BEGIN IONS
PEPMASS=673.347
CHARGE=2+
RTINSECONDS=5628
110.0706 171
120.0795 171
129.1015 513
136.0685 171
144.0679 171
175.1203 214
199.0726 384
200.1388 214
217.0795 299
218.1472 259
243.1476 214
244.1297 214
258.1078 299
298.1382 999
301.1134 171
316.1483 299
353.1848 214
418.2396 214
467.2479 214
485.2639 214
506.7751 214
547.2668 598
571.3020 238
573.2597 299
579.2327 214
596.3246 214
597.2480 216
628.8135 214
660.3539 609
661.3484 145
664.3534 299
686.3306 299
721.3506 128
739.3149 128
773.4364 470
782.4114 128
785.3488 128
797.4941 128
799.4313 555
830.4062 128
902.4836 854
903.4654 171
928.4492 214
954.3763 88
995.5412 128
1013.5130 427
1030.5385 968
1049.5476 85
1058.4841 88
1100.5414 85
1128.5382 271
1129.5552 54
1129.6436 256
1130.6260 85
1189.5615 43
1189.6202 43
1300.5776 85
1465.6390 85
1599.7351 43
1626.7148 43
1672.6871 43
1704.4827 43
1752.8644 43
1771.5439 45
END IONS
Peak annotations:
b3-H2O: 298.1382
y9: 1030.5385
y8: 902.4836
y6: 660.3539
y5: 547.2668
b7: 799.4313
y7: 773.4364
y9-NH3: 1013.5130
b2-H2O: 199.0726
b2: 217.0795
internal QE: 258.1078
b3: 316.1483
b5: 573.2597
precursor-H2O 2+: 664.3534
b6: 686.3306
b10: 1128.5382
y2: 218.1472
y2-H2O: 200.1388
y9-H2O 2+: 506.7751
b11 2+: 628.8135
b8: 928.4492
a10: 1100.5414
Plausible peptides:
- DTVQELLEEAKA	0.99
Modifications: none | Explained intensity: 60% | Bond coverage: 9 of 11 | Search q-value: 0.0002 | Observed mass: 1344.679 Da

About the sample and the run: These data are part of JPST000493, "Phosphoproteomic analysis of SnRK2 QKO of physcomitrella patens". The proteins underwent trypsin digestion. Measurements were performed with TripleTOF 5600 as the instrument.